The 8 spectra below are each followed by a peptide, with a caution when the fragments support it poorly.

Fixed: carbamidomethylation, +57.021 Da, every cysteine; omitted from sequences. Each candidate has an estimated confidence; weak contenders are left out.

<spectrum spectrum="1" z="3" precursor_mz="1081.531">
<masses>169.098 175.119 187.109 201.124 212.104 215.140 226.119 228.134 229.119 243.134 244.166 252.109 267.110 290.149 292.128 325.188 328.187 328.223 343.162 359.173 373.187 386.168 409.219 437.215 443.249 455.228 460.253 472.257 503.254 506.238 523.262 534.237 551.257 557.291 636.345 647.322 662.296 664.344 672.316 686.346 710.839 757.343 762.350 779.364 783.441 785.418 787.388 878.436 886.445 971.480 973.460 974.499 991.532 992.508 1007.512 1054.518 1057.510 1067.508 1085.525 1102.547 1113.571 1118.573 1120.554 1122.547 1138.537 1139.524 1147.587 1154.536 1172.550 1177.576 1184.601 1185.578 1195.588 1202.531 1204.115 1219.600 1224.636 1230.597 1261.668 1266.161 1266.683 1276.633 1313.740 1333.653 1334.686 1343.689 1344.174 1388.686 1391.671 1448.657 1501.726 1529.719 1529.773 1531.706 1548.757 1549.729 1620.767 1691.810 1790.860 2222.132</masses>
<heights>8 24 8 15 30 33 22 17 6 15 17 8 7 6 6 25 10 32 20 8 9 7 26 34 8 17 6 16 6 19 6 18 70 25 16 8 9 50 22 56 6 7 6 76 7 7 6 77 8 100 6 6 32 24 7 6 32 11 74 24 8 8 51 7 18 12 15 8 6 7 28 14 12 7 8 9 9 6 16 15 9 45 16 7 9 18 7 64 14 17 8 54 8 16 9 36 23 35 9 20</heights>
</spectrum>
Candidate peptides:
* VSGTSAIQCYAPATGQFLGFVNPSTPEGIDR picked at isotope +2 [0.90]
Modifications: only the fixed ones | Formula: C142H218N38O47S | Precursor neutral mass: 3241.571 Da (M+2 peak)
Ions assigned:
  169.098 b_2-H2O+
  175.119 y_1+
  187.109 b_2+
  226.119 b_3-H2O+
  290.149 y_2+
  455.228 int. PATGQ
  460.253 y_4+
  503.254 b_6+
  686.346 y_6+
  787.388 y_7+
  971.480 y_9+
  1067.508 y_10-H2O+
  1085.525 y_10+
  1138.537 b_11+
  1184.601 y_11+
  1388.686 y_13+

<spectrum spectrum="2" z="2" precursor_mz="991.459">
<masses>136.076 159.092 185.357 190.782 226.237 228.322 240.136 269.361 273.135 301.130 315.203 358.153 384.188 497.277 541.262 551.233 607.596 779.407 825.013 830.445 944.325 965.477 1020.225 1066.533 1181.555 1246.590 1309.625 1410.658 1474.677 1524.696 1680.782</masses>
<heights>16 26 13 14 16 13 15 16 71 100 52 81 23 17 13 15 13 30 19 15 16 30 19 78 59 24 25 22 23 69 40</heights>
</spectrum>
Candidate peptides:
* NWGVNTQDTWGGFLTER picked at isotope +1 [0.99]
Modifications: none | Formula: C88H125N25O28 | Precursor neutral mass: 1980.903 Da (M+1 peak)
Ions assigned:
  159.092 imm. W
  273.135 a_2+
  301.130 b_2+
  358.153 b_3+
  779.407 y_7+
  965.477 y_8+
  1066.533 y_9+
  1181.555 y_10+
  1309.625 y_11+
  1410.658 y_12+
  1524.696 y_13+
  1680.782 y_15+

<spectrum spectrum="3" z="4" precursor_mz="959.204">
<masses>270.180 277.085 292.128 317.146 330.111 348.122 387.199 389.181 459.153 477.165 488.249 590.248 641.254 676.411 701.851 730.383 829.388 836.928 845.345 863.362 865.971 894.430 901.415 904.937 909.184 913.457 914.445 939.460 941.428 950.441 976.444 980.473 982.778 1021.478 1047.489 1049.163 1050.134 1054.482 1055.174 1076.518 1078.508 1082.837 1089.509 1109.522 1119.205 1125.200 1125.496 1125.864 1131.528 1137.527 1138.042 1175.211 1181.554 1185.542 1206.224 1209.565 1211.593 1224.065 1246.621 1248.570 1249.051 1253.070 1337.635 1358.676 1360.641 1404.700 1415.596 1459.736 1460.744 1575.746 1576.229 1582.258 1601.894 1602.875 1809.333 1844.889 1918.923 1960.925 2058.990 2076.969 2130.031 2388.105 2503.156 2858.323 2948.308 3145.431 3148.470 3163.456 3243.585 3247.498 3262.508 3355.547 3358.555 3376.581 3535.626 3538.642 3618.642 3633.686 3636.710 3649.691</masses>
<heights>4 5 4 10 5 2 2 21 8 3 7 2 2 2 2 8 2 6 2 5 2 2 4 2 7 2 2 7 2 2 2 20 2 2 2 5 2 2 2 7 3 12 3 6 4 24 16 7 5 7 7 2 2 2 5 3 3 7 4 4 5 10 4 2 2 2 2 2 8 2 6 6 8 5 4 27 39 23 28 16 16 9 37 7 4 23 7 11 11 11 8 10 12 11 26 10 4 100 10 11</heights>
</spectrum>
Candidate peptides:
* EAM(ox)EISWLANGIGGN(deam)GSAVDGDNVGGVAVHGGHSPTVER [0.40]
* EAM(ox)EISWLAN(deam)GIGGNGSAVDGDNVGGVAVHGGHSPTVER [0.25]
* EAM(ox)EISWLANGIGGNGSAVDGDNVGGVAVHGGHSPTVER picked at isotope +1 [0.25]
Precursor neutral mass: 3832.787 Da
Ions assigned (first sequence):
  270.180 int. VAV
  330.111 b_3-H2O+
  348.122 b_3+
  387.199 int. ISW
  459.153 b_4-H2O+
  477.165 b_4+
  590.248 b_5+
  701.851 y_14++
  730.383 y_15++
  836.928 y_17++
  845.345 b_7-H2O+
  863.362 b_7+
  894.430 y_18++
  909.184 y_37++++
  914.445 y_19-NH3++
  939.460 y_9+
  976.444 b_8+
  980.473 y_20++
  1021.478 y_21-NH3++
  1047.489 b_9+
  1076.518 y_10+
  1078.508 b_34+++
  1137.527 y_24++
  1246.621 y_12+
  1459.736 y_15+
  1844.889 y_19+
  2058.990 y_21+
  2130.031 y_22+
  2503.156 y_27+
  2858.323 y_31+
  3633.686 y_37+

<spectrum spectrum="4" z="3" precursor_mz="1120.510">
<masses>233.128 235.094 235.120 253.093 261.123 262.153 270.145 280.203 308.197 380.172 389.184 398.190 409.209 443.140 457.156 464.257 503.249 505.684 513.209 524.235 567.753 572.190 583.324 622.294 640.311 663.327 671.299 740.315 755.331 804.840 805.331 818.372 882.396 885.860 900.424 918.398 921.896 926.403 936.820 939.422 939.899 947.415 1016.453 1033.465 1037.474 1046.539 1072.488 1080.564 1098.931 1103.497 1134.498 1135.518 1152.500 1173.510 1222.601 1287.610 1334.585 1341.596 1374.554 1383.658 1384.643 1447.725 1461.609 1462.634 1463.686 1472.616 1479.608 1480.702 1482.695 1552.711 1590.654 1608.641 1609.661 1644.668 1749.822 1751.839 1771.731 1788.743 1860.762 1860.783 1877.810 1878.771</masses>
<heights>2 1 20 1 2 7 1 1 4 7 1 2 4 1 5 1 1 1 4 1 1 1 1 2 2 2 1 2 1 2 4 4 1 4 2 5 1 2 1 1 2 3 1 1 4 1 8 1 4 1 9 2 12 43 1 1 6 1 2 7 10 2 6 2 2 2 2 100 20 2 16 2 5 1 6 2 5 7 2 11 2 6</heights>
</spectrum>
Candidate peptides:
* HPYLEPYHDPDDEPTAPPIPEEFFDFDK picked at isotope +2 [0.99]
Modifications: none | Formula: C157H209N33O50 | Precursor neutral mass: 3358.508 Da (M+2 peak)
Ions assigned:
  233.128 int. PY-CO
  235.120 b_2+
  253.093 int. HD
  261.123 int. PY
  270.145 int. PTA
  308.197 int. PPI
  380.172 b_3-H2O+
  398.190 b_3+
  409.209 y_3+
  443.140 int. DPDD
  457.156 int. PDDE
  503.249 int. PYLE
  513.209 int. PYHD
  524.235 y_4+
  567.753 b_9-H2O++
  622.294 b_5-H2O+
  640.311 b_5+
  671.299 y_5+
  740.315 b_12++
  804.840 b_13++
  818.372 y_6+
  900.424 b_7+
  947.415 y_7+
  1037.474 b_8+
  1103.497 y_19++
  1134.498 b_9-H2O+
  1152.500 b_9+
  1173.510 y_9+
  1383.658 y_11+
  1461.609 b_12-H2O+
  1463.686 y_12-NH3+
  1479.608 b_12+
  1480.702 y_12+
  1590.654 b_13-H2O+
  1608.641 b_13+
  1749.822 y_15+
  1788.743 b_15-H2O+
  1877.810 b_16+

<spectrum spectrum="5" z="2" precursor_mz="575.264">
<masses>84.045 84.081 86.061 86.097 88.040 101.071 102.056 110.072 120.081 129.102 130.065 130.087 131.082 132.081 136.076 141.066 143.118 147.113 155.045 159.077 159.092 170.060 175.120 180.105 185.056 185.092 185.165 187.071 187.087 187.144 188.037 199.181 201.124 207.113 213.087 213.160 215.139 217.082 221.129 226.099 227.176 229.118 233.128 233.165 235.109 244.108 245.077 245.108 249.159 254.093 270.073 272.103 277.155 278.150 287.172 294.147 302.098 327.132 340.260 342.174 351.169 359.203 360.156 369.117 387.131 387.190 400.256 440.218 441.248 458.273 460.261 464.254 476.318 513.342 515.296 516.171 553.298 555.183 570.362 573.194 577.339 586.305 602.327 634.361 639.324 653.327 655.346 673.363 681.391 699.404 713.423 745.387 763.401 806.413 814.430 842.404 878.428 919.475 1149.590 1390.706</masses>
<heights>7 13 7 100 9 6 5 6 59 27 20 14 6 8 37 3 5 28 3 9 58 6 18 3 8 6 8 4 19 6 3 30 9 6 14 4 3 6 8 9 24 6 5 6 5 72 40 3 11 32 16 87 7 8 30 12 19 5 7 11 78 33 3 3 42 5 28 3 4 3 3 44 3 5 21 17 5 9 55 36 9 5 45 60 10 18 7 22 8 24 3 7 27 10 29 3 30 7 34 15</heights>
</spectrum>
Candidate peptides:
* (fo)-GWDEGLLGM(ox)K [0.90]
Modifications: formylation on the N-terminus and oxidation on M9 | Formula: C50H76N12O17S | Precursor neutral mass: 1148.513 Da
Ions assigned:
  84.045 imm. E-H2O
  84.081 imm. K-NH3
  86.097 imm. L/I
  88.040 imm. D
  102.056 imm. E
  129.102 y_1-H2O+
  130.087 y_1-NH3+
  147.113 y_1+
  159.077 int. EG-CO
  159.092 imm. W
  187.071 int. EG
  199.181 int. LL-CO
  217.082 int. DE-CO
  227.176 int. LL
  244.108 a_2+
  245.077 int. DE
  254.093 b_2-H2O+
  272.103 b_2+
  287.172 y_3-CH4SO+
  294.147 y_2+
  302.098 int. DEG
  351.169 y_3+
  369.117 b_3-H2O+
  387.131 b_3+
  400.256 y_4-CH4SO+
  464.254 y_4+
  513.342 y_5-CH4SO+
  516.171 b_4+
  555.183 b_5-H2O+
  570.362 y_6-CH4SO+
  573.194 b_5+
  577.339 y_5+
  634.361 y_6+
  699.404 y_7-CH4SO+
  745.387 y_7-H2O+
  763.401 y_7+
  814.430 y_8-CH4SO+
  878.428 y_8+

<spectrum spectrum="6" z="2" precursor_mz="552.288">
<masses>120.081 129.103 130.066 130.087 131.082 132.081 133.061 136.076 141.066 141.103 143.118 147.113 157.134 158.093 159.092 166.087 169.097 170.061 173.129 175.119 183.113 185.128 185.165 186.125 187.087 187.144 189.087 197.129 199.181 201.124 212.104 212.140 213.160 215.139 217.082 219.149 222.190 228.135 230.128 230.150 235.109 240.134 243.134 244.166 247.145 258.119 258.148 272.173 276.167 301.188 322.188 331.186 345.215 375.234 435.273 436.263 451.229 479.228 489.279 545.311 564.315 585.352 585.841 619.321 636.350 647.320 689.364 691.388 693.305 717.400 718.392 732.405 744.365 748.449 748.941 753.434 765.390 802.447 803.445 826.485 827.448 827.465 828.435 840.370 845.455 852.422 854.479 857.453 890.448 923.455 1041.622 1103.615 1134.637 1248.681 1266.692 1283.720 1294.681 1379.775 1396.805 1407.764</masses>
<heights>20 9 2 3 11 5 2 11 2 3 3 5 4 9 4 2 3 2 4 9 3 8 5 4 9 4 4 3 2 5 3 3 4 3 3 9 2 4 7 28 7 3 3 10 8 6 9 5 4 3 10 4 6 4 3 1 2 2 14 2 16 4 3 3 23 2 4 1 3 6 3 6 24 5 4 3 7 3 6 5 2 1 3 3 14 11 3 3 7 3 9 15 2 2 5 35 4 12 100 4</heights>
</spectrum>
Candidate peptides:
* AWQCVLTPK picked at isotope +1 [0.75]
* something else [0.25]
Precursor neutral mass: 1102.561 Da (M+1 peak)
Ions assigned:
  129.103 y_1-H2O+
  130.087 y_1-NH3+
  147.113 y_1+
  159.092 imm. W
  230.128 a_2+
  244.166 y_2+
  258.119 b_2+
  345.215 y_3+
  717.400 y_6+
  827.448 y_7-H2O+
  828.435 y_7-NH3+
  845.455 y_7+

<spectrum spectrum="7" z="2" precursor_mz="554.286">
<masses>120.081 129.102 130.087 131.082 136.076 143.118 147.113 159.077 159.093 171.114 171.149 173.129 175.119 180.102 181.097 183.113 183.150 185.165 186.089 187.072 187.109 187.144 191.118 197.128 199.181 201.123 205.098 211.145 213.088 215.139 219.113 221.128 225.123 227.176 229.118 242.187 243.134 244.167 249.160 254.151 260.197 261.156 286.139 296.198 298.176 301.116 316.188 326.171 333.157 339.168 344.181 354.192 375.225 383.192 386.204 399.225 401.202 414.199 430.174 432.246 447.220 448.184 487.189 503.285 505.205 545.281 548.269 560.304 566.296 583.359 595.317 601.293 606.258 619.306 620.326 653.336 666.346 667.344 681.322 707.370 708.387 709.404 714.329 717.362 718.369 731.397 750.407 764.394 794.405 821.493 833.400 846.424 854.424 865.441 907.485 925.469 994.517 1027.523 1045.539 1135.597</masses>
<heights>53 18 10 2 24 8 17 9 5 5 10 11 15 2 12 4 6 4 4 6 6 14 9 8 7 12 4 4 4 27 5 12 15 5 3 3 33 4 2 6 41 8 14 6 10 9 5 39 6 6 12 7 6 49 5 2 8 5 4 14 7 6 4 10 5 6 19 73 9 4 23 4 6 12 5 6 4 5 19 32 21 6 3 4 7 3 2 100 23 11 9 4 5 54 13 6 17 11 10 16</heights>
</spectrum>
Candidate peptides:
* (fo)-TLTGFGAGDIK [0.90]
Modifications: formylation on the N-terminus | Formula: C49H78N12O17 | Precursor neutral mass: 1106.557 Da
Ions assigned:
  120.081 imm. F
  129.102 y_1-H2O+
  130.087 y_1-NH3+
  131.082 int. TG-CO
  147.113 y_1+
  159.077 int. TG
  186.089 int. GAG
  201.123 int. DI-CO
  205.098 int. GF
  215.139 a_2+
  225.123 b_2-H2O+
  229.118 int. DI
  242.187 y_2-H2O+
  243.134 b_2+
  260.197 y_2+
  286.139 int. GDI
  301.116 int. GAGD
  316.188 a_3+
  326.171 b_3-H2O+
  333.157 int. GFGA
  344.181 b_3+
  354.192 y_7++
  375.225 y_3+
  383.192 b_4-H2O+
  401.202 b_4+
  432.246 y_4+
  503.285 y_5+
  545.281 p-H2O++
  548.269 b_5+
  560.304 y_6+
  707.370 y_7+
  764.394 y_8+
  865.441 y_9+

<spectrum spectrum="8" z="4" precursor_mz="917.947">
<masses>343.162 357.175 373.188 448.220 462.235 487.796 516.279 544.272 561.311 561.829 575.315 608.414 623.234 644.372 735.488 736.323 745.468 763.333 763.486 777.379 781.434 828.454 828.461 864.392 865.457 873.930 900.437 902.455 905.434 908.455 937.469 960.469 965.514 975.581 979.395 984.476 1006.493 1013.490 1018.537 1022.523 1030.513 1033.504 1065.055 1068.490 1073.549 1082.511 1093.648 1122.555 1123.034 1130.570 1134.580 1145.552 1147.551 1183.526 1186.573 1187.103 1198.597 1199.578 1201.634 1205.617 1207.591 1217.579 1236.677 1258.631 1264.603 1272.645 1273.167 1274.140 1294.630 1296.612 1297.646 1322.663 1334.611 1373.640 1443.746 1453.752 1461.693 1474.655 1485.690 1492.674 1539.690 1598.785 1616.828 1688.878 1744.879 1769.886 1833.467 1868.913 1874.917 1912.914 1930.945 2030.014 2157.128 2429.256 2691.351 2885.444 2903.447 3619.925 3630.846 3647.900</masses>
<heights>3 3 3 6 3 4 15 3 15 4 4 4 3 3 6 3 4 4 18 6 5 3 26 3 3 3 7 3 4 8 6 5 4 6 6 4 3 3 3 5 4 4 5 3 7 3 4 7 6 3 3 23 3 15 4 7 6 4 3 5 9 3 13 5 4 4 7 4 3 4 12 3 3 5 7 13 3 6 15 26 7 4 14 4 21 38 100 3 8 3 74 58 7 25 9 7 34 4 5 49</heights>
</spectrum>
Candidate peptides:
* ISFNVSEQYDIQDVVGEGAYGVVCSAVHKPSGQK picked at isotope +1 [0.99]
Modifications: only the fixed ones | Formula: C160H247N43O54S | Precursor neutral mass: 3667.759 Da (M+1 peak)
Ions assigned:
  343.162 int. QDV
  357.175 int. DIQ
  448.220 int. SFNV
  462.235 b_4+
  516.279 y_5+
  544.272 b_5-NH3+
  561.311 b_5+
  644.372 y_6+
  777.379 b_7+
  781.434 y_7+
  905.434 b_8+
  937.469 y_18++
  1006.493 y_20-H2O++
  1065.055 y_21++
  1068.490 b_9+
  1122.555 y_22++
  1183.526 b_10+
  1186.573 y_23++
  1198.597 y_11+
  1296.612 b_11+
  1453.752 y_14+
  1539.690 b_13+
  1616.828 y_15+
  1744.879 y_17+
  1912.914 y_19-H2O+
  1930.945 y_19+
  2030.014 y_20+

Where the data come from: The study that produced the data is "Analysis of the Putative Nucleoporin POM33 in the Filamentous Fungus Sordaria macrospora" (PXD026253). Organism(s): Sordaria macrospora. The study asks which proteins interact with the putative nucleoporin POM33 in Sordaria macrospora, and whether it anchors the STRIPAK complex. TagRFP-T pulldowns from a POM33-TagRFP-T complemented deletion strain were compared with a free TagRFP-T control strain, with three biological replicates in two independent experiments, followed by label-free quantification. Proteins were cut into peptides with trypsin. Which instrument? Q Exactive HF. The peak lists were processed by MaxQuant, which moves fragments of known charge to their 1+ m/z.